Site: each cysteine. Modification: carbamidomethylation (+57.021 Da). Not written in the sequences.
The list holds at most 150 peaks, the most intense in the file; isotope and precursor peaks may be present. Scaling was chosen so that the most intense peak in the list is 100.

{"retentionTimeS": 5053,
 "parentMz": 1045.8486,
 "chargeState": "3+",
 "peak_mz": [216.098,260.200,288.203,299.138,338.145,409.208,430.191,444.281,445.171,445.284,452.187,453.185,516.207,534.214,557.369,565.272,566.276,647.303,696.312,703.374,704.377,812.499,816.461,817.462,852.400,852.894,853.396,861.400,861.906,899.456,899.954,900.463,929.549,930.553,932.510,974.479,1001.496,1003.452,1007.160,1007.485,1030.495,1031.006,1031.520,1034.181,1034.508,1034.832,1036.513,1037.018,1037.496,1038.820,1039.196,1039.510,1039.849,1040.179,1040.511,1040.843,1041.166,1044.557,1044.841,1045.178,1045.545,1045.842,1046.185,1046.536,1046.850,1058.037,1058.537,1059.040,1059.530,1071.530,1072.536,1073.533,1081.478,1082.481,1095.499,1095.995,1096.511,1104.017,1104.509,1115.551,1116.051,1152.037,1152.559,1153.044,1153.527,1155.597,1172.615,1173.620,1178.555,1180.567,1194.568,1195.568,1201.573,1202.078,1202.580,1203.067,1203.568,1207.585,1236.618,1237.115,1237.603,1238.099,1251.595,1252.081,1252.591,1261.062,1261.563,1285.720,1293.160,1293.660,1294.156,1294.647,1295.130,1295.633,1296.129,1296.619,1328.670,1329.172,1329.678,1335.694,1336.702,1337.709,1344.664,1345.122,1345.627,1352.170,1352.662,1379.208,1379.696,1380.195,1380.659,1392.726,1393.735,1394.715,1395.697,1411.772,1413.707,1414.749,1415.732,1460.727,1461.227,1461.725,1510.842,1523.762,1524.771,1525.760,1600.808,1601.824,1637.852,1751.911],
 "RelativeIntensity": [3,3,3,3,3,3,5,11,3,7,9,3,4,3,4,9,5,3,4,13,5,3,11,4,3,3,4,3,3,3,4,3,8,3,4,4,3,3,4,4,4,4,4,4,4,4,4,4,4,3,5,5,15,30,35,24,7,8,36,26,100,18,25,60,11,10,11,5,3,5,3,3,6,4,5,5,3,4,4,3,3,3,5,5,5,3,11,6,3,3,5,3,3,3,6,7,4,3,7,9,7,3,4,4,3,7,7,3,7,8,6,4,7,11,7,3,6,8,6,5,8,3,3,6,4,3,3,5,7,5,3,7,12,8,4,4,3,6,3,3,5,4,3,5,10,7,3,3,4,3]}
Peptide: QSYTAIELDKRDDADEIQDILGEITGAR
Conf.: near certain, 99%
PTMs: none
Elemental formula: C132H215N37O51
Calculated mass: 3134.5368 Da
Matched intensity: 32%
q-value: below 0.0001
Observed mass: 3134.524 Da
Residues the ladder does not order: Q1-S2, E7-L8, K10-D13, A14-D15, Q18-D19, G22-R28
Peak assignments:
703.374	y(7)
816.461	y(8)
929.549	y(9)
1172.615	y(11)
1285.720	y(12)
1414.749	y(13)
1600.808	y(15)
1058.037	y(19) 2+
1115.551	y(20) 2+
1236.618	y(22) 2+
1293.160	y(23) 2+
1328.670	y(24) 2+
1379.208	y(25) 2+
1460.727	y(26) 2+
216.098	b(2)
861.400	b(15) 2+
1104.017	b(19) 2+
1155.597	y(11)-NH3
534.214	b(5)-NH3
647.303	b(6)-NH3
852.400	b(15)-H2O 2+
852.894	b(15)-NH3 2+
1037.496	b(18)-H2O 2+
1095.499	b(19)-NH3 2+
1152.037	b(20)-NH3 2+
1039.849	precursor-H2O 3+
704.377	y(7) isotope
817.462	y(8) isotope
853.396	b(15)-NH3 2+ isotope
861.906	b(15) 2+ isotope
930.553	y(9) isotope
1040.179	precursor-H2O 3+ isotope
1040.511	precursor-H2O 3+ 2nd isotope
1040.843	precursor-H2O 3+ 3rd isotope
1058.537	y(19) 2+ isotope
1059.040	y(19) 2+ 2nd isotope
1095.995	b(19)-NH3 2+ isotope
1104.509	b(19) 2+ isotope
1116.051	y(20) 2+ isotope
1173.620	y(11) isotope
1237.115	y(22) 2+ isotope
1293.660	y(23) 2+ isotope
1294.156	y(23) 2+ 2nd isotope
1294.647	y(23) 2+ 3rd isotope
1329.172	y(24) 2+ isotope
1329.678	y(24) 2+ 2nd isotope
1461.227	y(26) 2+ isotope
1461.725	y(26) 2+ 2nd isotope
1601.824	y(15) isotope

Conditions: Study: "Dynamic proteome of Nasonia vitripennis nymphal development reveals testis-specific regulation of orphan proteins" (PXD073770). Sample: Nasonia vitripennis. Proteins were digested with trypsin. Measured on Q Exactive HF.